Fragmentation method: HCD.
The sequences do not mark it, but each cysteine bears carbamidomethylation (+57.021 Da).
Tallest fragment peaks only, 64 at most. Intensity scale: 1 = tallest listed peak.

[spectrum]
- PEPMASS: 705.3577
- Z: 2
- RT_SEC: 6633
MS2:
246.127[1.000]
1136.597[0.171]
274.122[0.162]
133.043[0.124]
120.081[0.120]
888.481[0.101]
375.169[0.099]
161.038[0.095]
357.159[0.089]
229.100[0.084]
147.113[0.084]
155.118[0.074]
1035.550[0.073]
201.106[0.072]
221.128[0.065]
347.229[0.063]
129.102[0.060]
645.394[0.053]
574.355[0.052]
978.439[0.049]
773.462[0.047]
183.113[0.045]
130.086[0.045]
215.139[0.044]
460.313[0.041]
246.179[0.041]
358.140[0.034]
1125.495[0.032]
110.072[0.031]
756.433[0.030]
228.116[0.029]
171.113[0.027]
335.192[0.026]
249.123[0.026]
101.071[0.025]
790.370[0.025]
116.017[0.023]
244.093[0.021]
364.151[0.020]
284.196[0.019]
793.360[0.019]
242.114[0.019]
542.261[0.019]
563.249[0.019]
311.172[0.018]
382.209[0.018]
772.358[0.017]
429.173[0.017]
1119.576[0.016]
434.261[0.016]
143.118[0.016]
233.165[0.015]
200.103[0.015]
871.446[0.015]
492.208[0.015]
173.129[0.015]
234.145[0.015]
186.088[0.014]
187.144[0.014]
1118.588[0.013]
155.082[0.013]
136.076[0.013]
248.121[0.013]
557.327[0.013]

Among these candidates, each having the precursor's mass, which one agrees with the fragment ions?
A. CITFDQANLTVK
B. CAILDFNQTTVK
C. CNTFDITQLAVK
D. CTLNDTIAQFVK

CITFDQANLTVK, option A. b and y ions matched: 11 for A, 3 for B, 2 for C and 4 for D.

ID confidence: almost certain, 99%
Labelled peaks:
* 101.071 = imm(Q)
* 120.081 = imm(F)
* 129.102 = y1-H2O
* 130.086 = y1-NH3
* 133.043 = a1
* 147.113 = y1
* 186.088 = int AN
* 187.144 = int IT-CO
* 200.103 = int QA
* 215.139 = int IT
* 221.128 = int TF-CO
* 244.093 = int DQ
* 246.127 = a2
* 246.179 = y2
* 249.123 = int TF
* 274.122 = b2
* 347.229 = y3
* 357.159 = b3-H2O
* 364.151 = int TFD
* 375.169 = b3
* 429.173 = int DQAN
* 460.313 = y4
* 492.208 = int TFDQ
* 557.327 = y5-NH3
* 574.355 = y5
* 645.394 = y6
* 756.433 = y7-NH3
* 871.446 = y8-NH3
* 888.481 = y8
* 1035.550 = y9
* 1118.588 = y10-H2O
* 1119.576 = y10-NH3
* 1136.597 = y10